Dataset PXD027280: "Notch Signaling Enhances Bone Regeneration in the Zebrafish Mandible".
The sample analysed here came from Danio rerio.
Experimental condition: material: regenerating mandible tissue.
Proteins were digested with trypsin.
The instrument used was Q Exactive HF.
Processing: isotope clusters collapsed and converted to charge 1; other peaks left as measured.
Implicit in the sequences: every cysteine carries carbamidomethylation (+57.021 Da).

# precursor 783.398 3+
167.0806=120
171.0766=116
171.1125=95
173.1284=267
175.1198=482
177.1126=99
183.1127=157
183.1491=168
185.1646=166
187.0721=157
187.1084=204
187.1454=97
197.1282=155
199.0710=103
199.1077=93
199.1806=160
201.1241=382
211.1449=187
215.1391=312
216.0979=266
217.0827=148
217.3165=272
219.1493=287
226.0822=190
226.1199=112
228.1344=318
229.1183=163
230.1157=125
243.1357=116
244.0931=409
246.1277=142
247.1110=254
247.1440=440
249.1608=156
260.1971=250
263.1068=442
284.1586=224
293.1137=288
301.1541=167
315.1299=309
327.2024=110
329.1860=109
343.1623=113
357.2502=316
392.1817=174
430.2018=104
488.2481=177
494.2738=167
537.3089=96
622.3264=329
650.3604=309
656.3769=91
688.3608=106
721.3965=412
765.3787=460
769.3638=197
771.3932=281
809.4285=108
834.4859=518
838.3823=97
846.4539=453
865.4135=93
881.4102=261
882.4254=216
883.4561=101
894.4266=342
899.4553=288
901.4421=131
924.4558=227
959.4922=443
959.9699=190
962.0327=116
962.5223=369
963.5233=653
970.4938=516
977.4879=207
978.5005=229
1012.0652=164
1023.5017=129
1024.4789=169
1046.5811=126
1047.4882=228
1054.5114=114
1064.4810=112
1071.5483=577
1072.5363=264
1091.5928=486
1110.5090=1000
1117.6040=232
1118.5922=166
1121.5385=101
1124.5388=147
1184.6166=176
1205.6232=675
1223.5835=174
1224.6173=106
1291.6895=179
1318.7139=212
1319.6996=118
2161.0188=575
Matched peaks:
260.1971	y2
357.2502	y3
656.3769	y6
771.3932	y7
899.4553	y8
970.4938	y9
1071.5483	y10
1184.6166	y11
293.1137	b2
392.1817	b3
881.4102	b7
882.4254	y8-NH3
1054.5114	y10-NH3
1047.4882	b9-H2O
Potential peptides:
- YEVNIDFPSVITAQDNNAPLK | 99%
Elemental formula: C105H162N26O35
Backbone bonds with an ion: 11 of 20
Protein match: Alpha-2-macroglobulin-like protein 1 isoform X1 (LOC407643, A0AC58HCD2)
Taxon: Danio rerio